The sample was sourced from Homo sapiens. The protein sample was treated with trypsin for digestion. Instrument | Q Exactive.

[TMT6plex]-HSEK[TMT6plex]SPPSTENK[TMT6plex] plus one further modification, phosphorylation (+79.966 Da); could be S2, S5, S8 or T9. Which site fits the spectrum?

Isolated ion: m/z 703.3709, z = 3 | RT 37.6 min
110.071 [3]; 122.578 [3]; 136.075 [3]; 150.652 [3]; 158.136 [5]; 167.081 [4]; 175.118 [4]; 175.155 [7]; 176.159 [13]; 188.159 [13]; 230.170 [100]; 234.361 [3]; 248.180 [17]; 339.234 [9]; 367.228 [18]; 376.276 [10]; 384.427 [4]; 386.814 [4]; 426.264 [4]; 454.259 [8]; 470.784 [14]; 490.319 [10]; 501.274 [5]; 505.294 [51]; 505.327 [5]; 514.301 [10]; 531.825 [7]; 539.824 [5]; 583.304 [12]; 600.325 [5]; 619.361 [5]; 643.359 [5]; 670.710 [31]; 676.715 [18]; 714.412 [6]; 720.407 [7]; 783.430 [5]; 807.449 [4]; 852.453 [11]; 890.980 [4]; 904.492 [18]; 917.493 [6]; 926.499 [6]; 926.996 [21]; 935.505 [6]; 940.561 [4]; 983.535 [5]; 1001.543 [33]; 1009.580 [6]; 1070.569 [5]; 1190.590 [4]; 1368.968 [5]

The site is S5, that is, [TMT6plex]-HSEK[TMT6plex]S[Phospho]PPSTENK[TMT6plex]. Ion(s) b2 at 454.259, b4^2 at 470.784 and b3 at 583.304: match for S5, no match for S2. Supporting ion data: y7^2 at 501.274, y6 at 904.492 and y7 at 1001.543. Fit: S5, not S8. Evidence: y4 at 720.407, y6 at 904.492 and y7 at 1001.543. Fits S5. Does not fit T9.

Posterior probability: 0.99
Assigned peaks: 110.071 (imm H) | 230.170 (tag ion) | 339.234 (a1) | 367.228 (b1) | 376.276 (y1) | 426.264 (a2) | 454.259 (b2) | 470.784 (b4^2) | 490.319 (y2) | 501.274 (y7^2) | 505.294 (b5-H3PO4^2) | 583.304 (b3) | 619.361 (y3) | 670.710 (precursor-H3PO4^3) | 714.412 (y9-H3PO4^2) | 720.407 (y4) | 807.449 (y5) | 904.492 (y6) | 940.561 (b4) | 983.535 (y7-H2O) | 1001.543 (y7) | 1009.580 (b5-H3PO4) | 1070.569 (y8-H3PO4)